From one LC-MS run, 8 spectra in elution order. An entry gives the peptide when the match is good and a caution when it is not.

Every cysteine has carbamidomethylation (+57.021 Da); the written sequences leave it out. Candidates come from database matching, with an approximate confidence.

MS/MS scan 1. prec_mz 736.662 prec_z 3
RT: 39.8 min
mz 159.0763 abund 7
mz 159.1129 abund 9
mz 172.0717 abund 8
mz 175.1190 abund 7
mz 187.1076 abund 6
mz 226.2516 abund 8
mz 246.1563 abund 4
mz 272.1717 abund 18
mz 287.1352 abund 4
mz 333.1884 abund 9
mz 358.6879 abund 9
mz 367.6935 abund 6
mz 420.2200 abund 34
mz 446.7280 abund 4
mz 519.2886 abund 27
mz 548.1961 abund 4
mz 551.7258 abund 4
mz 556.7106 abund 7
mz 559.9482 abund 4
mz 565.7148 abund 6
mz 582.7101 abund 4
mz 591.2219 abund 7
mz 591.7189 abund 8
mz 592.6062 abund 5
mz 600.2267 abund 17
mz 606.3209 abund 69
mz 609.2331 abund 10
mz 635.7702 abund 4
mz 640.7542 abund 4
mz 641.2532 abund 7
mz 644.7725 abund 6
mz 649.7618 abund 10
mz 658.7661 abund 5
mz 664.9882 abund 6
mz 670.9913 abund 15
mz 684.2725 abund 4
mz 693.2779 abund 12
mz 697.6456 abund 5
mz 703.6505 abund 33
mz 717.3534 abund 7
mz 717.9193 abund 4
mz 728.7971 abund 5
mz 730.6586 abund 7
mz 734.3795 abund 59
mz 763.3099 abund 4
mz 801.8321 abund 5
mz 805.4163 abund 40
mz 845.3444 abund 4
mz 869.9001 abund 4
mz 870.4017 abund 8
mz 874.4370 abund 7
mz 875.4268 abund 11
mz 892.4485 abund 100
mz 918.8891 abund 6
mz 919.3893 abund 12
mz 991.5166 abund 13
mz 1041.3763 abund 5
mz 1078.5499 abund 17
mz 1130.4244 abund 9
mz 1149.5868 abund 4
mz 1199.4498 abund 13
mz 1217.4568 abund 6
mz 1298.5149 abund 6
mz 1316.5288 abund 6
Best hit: GNNGDVHS[Phospho]PTASVSAQSVSSAR
Confidence in the match: 98%
Bonds covered: 13 of 21
Labelled peaks:
y9	892.45
y6	606.32
y7	734.38
y8	805.42
y4	420.22
y5	519.29
b12-H2O^2	600.23
y11	1078.55
b12-H2O	1199.45
y10	991.52
b14-H2O^2	693.28
y9-NH3	875.43
b13-H2O^2	649.76
b12^2	609.23
y3	333.19
b11	1130.42
y7-H2O^2	358.69
SV-CO internal	159.11
b2	172.07
y7-NH3	717.35
y1	175.12
AS internal	159.08
b11-H2O^2	556.71
y9-H2O	874.44
prec-H2O^3	730.66
b12	1217.46
SV internal	187.11
y7^2	367.69
b13-H2O	1298.51
b13	1316.53
b11^2	565.71
b13^2	658.77
b10-H2O	1041.38
b15-H2O^2	728.80
b16^2	801.83
SAQ internal	287.14
y9^2	446.73
b8-H3PO4	763.31
b17^2	845.34
y12	1149.59
y2	246.16

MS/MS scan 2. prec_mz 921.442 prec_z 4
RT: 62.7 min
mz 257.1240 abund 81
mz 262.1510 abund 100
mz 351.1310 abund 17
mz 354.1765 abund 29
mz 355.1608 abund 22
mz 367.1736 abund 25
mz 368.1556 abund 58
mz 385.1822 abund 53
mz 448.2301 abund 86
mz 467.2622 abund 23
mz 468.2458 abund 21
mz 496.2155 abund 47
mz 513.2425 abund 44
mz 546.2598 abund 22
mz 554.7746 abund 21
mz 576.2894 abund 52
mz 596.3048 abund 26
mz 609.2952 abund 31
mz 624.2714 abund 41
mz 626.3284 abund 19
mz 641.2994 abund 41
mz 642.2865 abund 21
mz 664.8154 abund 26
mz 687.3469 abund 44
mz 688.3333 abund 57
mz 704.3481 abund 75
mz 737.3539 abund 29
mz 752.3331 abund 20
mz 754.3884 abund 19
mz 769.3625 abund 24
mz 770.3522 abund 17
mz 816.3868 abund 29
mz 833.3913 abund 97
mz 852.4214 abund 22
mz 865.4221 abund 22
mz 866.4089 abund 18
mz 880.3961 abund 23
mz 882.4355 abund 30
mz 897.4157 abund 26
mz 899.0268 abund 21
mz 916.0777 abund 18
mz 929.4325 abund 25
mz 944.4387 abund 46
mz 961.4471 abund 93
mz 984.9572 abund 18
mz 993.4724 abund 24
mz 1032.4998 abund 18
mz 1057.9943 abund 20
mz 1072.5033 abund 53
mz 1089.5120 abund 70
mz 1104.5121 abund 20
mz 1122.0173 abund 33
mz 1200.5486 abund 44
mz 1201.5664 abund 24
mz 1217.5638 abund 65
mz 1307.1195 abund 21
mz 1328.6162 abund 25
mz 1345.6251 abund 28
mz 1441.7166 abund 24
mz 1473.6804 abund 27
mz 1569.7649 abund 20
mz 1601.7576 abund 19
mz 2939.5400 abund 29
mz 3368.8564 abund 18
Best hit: GYPQQIQQQQQLQQQQQQQQQQQEQQWSR picked at isotope +1
Confidence in the match: 90%
Bonds covered: 14 of 28
Labelled peaks:
y2	262.15
y6	833.39
y7	961.45
y3	448.23
QQ internal	257.12
y5	704.35
y8	1089.51
y9	1217.56
QQQ internal	385.18
y4	576.29
QQQQ internal	513.24
y9-NH3	1200.55
b6	687.35
y9^2	609.30
PQQ internal	354.18
y11^2	737.35
y10	1345.63
y11	1473.68
y14^2	929.43
y15^2	993.47
PQQI internal	467.26
y12	1601.76
y15-NH3^2	984.96

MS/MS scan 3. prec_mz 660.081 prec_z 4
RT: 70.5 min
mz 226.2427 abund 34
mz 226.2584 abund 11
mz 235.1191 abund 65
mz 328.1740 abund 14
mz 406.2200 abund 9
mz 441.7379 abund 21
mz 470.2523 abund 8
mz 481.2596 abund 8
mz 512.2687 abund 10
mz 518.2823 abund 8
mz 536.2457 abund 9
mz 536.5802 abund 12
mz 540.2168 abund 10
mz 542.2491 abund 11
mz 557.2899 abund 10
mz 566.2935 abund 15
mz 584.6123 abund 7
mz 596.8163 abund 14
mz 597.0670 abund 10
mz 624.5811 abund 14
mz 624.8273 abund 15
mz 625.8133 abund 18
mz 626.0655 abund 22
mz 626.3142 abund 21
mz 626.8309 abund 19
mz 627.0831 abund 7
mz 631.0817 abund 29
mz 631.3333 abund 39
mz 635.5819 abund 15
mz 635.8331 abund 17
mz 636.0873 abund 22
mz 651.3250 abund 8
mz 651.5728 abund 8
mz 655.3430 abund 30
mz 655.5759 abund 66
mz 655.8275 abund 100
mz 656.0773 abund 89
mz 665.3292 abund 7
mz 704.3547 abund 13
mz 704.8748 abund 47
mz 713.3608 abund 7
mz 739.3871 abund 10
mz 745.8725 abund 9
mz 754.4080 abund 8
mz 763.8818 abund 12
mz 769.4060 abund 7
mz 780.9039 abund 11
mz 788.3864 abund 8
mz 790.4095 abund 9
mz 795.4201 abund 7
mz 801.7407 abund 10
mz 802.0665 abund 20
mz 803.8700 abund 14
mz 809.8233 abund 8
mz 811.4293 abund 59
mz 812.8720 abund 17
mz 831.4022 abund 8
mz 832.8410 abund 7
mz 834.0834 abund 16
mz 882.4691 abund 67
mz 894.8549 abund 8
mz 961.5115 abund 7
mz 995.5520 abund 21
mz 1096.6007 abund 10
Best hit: HPGVLKDDVTS[Phospho]PGGTTIAGVHELEK
Confidence in the match: 50%
Alternatives: HPGVLKDDVTS[Phospho]PGGTTIAGVHEIEK (confidence 50%)
Labelled peaks for the first candidate:
prec-NH3^4	655.83
prec-NH3^4 iso1	656.08
y8	882.47
prec-H2O^4	655.58
b2	235.12
y7	811.43
y14^2	704.87
y5	655.34
y24^4 iso1	626.07
prec-H3PO4^4 iso2	636.09
y9	995.55
y24^4 iso2	626.31
y8^2	441.74
y24^4	625.81
b16-H2O^2	812.87
prec-H3PO4^4 iso1	635.83
y24^3	834.08
b11-H3PO4^2	566.29
prec-H3PO4^4	635.58
y5^2	328.17
y15-H3PO4^2	739.39
y10	1096.60
y7^2	406.22
y4	518.28
y14^3	470.25
b9^2	481.26
y6	754.41
b9	961.51

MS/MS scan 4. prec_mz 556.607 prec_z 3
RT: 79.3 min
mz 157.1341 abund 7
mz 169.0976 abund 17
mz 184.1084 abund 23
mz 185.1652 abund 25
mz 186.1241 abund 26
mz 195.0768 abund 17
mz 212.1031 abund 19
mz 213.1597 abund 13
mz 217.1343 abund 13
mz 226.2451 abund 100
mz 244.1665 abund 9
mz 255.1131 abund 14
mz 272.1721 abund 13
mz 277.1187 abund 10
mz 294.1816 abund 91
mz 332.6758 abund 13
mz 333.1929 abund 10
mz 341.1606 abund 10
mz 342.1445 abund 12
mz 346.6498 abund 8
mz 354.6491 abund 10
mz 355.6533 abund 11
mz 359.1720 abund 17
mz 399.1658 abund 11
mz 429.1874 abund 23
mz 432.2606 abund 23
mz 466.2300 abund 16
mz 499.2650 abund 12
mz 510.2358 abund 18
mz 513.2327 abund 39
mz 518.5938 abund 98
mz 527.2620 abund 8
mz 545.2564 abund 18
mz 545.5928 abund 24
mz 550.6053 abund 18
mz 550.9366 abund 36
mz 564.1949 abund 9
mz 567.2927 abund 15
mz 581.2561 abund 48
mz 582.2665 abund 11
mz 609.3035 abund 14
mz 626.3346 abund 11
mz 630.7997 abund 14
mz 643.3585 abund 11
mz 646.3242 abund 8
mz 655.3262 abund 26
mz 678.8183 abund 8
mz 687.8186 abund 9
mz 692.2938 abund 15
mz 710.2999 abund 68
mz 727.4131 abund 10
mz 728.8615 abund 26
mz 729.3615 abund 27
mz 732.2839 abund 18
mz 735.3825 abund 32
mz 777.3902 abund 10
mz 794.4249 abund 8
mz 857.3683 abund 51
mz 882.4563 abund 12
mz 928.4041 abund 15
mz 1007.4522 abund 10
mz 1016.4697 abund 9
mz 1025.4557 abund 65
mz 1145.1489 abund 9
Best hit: NPFGKVPAFEDGDFK
Confidence in the match: 99%
Bonds covered: 10 of 14
Labelled peaks:
y14^3	518.59
y2	294.18
y6	710.30
y9	1025.46
y7	857.37
y5	581.26
y9^2	513.23
prec-NH3^3	550.94
y13^2 iso1	729.36
y12^2	655.33
y13^2	728.86
GK internal	186.12
a2	184.11
FGKV internal	432.26
y7^2	429.19
b2	212.10
prec-H2O^3	550.61
PA internal	169.10
b2-NH3	195.08
b3	359.17
y4	466.23
y8	928.40
y6-H2O	692.29
b3-NH3	342.14
b6-NH3	626.33
b4-NH3	399.17
y6^2	355.65
b6	643.36
FE internal	277.12
b3-H2O	341.16
y9-H2O	1007.45
FGK internal	333.19
y14^2	777.39
b13^2	687.82
b13-H2O^2	678.82
b8-NH3	794.42
b5-NH3	527.26
y6-H2O^2	346.65
y12-H2O^2	646.32

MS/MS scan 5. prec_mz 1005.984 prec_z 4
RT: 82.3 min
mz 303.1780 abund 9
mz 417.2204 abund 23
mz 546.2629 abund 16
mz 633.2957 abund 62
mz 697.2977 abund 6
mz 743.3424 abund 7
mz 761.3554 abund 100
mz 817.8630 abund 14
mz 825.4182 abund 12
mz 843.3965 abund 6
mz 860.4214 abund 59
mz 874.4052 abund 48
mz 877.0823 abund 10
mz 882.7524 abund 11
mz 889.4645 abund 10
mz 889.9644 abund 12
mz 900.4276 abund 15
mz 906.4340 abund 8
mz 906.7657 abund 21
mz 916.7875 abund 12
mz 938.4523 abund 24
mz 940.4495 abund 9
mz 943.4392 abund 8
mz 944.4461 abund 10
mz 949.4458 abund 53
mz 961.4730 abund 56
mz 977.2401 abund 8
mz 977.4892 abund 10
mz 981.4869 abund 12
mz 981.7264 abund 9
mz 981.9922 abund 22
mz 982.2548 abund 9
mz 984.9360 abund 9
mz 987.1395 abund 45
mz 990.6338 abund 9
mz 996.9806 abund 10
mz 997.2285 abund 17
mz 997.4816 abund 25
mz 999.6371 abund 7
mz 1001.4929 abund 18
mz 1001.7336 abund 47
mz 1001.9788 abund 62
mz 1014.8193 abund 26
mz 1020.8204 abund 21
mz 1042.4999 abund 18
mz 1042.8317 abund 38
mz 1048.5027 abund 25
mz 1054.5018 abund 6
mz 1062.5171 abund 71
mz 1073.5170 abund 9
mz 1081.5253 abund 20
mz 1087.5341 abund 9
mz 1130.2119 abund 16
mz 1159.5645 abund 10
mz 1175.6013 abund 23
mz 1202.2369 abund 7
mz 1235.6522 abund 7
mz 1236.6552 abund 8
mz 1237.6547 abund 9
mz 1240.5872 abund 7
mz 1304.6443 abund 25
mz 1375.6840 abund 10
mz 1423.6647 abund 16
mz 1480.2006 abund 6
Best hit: RDPSRAS[Phospho]LGNEEELIKPPESATSTAELTTVQSENQR
Confidence in the match: 55%
Alternatives: RDPS[Phospho]RASLGNEEELIKPPESATSTAELTTVQSENQR (confidence 35%)
Labelled peaks for the first candidate:
y6	761.36
y9	1062.52
y5	633.30
prec-NH3^4 iso1	1001.98
y7	860.42
y8	961.47
b26^3	949.45
b15^2	874.41
prec-NH3^4	1001.73
b27^3	987.14
y11	1304.64
b16^2	938.45
y10	1175.60
y3	417.22
b28^3	1020.82
b25^3 iso1	906.77
b26^2	1423.66
b31^3	1130.21
y4	546.26
b14^2	817.86
b16-H3PO4^2 iso1	889.96
prec-H3PO4^4	981.49
b15-H3PO4^2	825.42
b24^3	882.75
y12	1375.68
b16-H3PO4^2	889.46
y8-NH3	944.45
y20^2	1073.52
y2	303.18
b30^3	1087.53
b25^3	906.43
b33^3	1202.24
y6-H2O	743.34
y7-NH3	843.40
b29^3	1054.50
b27^2	1480.20

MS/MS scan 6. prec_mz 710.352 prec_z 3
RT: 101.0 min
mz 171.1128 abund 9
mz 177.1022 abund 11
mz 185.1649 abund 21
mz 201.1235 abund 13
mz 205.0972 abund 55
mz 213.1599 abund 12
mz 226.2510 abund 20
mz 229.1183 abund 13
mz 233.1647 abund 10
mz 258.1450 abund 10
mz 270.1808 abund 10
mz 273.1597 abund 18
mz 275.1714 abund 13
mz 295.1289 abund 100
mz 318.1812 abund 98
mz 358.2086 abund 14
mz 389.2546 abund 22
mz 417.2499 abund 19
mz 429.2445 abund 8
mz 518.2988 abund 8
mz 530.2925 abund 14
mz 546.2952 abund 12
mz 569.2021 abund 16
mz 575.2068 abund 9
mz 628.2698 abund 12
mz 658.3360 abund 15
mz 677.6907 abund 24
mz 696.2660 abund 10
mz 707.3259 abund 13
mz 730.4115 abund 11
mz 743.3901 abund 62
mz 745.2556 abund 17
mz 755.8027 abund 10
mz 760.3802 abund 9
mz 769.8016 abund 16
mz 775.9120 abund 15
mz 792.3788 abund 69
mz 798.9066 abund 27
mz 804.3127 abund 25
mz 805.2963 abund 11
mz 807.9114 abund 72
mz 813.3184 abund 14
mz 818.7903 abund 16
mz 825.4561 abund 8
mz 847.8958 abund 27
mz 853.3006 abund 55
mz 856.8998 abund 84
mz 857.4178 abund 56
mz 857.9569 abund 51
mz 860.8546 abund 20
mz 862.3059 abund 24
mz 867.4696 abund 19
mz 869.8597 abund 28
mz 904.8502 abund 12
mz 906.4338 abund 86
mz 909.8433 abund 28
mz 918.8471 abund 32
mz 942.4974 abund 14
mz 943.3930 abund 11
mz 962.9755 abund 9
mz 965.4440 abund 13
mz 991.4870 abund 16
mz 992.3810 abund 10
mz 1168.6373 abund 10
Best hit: FGIVEGLM[Oxidation]TTVHSITAT[Phospho]QK
Confidence in the match: 95%
Bonds covered: 9 of 18
Labelled peaks:
b3	318.18
y16^2	906.43
y15^2	856.90
y15-H3PO4^2	807.91
y14^2	792.38
y14-H3PO4^2	743.39
b2	205.10
y15-H2O^2	847.90
prec-H3PO4^3	677.69
a4	389.25
IV-CO internal	185.16
y8-H3PO4	867.47
b4	417.25
y18^2	991.49
y12-H3PO4^2	658.34
y5-H3PO4	530.29
y3-H3PO4	358.21
y18-H3PO4^2	942.50
y8	965.44
y12^2	707.33
TV internal	201.12
y2	275.17
VE internal	229.12
IV internal	213.16
b5	546.30
y5	628.27
a2	177.10
y7-H3PO4	730.41
y11-H3PO4	1168.64
GIV internal	270.18
y2-NH3	258.15
GI internal	171.11
y17^2	962.98
y14-CH4SO^2	760.38
y4-H3PO4	429.24
a5	518.30

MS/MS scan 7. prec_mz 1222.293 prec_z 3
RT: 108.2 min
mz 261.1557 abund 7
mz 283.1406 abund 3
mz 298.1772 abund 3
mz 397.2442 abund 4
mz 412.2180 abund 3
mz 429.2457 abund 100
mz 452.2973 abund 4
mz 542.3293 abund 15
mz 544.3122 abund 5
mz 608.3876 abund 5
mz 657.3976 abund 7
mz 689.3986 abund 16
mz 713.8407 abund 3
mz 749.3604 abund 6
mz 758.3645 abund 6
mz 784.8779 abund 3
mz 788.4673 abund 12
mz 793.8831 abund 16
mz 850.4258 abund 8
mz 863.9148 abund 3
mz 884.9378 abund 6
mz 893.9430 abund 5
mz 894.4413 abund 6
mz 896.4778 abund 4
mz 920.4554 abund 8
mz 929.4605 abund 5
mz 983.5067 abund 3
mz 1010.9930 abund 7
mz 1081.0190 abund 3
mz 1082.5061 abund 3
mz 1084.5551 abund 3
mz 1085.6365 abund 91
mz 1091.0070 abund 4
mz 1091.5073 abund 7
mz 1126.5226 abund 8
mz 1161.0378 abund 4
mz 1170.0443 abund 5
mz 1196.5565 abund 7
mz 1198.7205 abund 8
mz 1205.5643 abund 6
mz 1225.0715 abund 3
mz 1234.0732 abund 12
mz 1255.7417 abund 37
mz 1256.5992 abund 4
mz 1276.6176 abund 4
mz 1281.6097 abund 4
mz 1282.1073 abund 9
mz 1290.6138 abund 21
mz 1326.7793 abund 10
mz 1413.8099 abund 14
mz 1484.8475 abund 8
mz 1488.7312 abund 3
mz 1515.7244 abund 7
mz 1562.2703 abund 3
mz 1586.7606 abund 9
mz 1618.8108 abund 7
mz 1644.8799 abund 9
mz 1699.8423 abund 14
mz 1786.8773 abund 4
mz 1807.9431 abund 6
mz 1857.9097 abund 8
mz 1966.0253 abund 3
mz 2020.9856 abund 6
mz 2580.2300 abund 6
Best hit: RPVVGVGCASTGDTSAALSAYCASAGIPSIVFLPANK
Confidence in the match: 90%
Alternatives: PRVVGVGCASTGDTSAALSAYCASAGIPSIVFLPANK (confidence 10%)
Bonds covered: 23 of 36
Labelled peaks for the first candidate:
y4	429.25
y10	1085.64
y12	1255.74
b27^2	1290.61
y6	689.40
b17^2	793.88
y5	542.33
y14	1413.81
b18	1699.84
b26^2	1234.07
y7	788.47
y13	1326.78
b27-NH3^2	1282.11
y16	1644.88
b17	1586.76
b18^2	850.43
b20-H2O^2	920.46
y15	1484.85
y11	1198.72
b23^2	1126.52
b20	1857.91
b25-H2O^2	1196.56
b21^2	1010.99
b33^2	1618.81
PSIVFL internal	657.40
b16	1515.72
b22^2 iso1	1091.51
y2	261.16
b19^2 iso1	894.44
y17	1807.94
b16-H2O^2	749.36
b27	2580.23
b16^2	758.36
b19-H2O^2	884.94
b21	2020.99
b25^2	1205.56
b24^2	1170.04
b20^2	929.46
PSIVF internal	544.31
b6	608.39
b19^2	893.94
b19	1786.88
b27-H2O^2	1281.61
b22^2	1091.01
b9	896.48
b13	1256.60
b4	452.30
b24-H2O^2	1161.04
PSIV internal	397.24
b32^2	1562.27
b10	983.51
b15-H2O^2	713.84
b17-H2O^2	784.88
b11	1084.56
b31^2	1488.73
y4-NH3	412.22
PAN internal	283.14
b26-H2O^2	1225.07
IPS internal	298.18
y19	1966.03

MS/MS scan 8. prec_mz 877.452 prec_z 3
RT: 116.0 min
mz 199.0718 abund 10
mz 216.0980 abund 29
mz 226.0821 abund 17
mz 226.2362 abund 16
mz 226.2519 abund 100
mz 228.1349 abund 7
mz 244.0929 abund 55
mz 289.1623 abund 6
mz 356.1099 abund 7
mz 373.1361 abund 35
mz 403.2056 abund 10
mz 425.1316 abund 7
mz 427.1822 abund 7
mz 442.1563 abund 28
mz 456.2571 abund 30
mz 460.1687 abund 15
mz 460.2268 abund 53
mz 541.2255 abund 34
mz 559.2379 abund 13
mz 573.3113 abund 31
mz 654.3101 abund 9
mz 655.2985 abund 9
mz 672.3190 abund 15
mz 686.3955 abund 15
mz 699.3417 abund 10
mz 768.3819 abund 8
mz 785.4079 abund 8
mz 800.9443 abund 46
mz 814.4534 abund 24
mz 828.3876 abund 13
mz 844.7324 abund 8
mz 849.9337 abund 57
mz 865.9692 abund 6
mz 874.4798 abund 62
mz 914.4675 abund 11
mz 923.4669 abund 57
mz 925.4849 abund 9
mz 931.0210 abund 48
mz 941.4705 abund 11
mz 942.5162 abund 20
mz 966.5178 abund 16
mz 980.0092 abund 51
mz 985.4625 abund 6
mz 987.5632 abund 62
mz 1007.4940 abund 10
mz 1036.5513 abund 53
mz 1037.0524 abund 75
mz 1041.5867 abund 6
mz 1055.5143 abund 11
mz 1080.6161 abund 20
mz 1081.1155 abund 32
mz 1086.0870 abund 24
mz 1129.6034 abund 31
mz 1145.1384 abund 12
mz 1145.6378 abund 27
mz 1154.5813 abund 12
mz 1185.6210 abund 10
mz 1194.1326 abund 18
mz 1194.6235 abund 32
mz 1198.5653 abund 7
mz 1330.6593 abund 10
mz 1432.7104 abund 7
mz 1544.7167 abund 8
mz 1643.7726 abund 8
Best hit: NEESVLLFPELILS[Phospho]PQERPPSR
Confidence in the match: 90%
Bonds covered: 9 of 21
Labelled peaks:
y17^2 iso1	1037.05
y17-H3PO4^2	987.56
y15-H3PO4^2	874.48
y14^2	849.93
y15^2	923.47
b2	244.09
y17^2	1036.55
y16^2	980.01
y16-H3PO4^2	931.02
y14-H3PO4^2	800.94
b3	373.14
b5-H2O	541.23
y19-H3PO4^2 iso1	1081.12
y19^2	1129.60
y4	456.26
a2	216.10
b4-H2O	442.16
y20-H3PO4^2 iso1	1145.64
y18^2	1086.09
y19-H3PO4^2	1080.62
y20^2	1194.13
b2-H2O	226.08
y8	966.52
b4	460.17
b6	672.32
b5	559.24
y20-H3PO4^2	1145.14
b8-H2O	914.47
y20-NH3^2	1185.62
b6-H2O	654.31
b6-NH3	655.30
b7-NH3	768.38
b7	785.41
b3-NH3	356.11

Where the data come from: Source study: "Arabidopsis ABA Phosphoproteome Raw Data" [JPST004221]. The sample derives from Arabidopsis thaliana. The proteins underwent trypsin digestion. Measured on Q Exactive (HCD).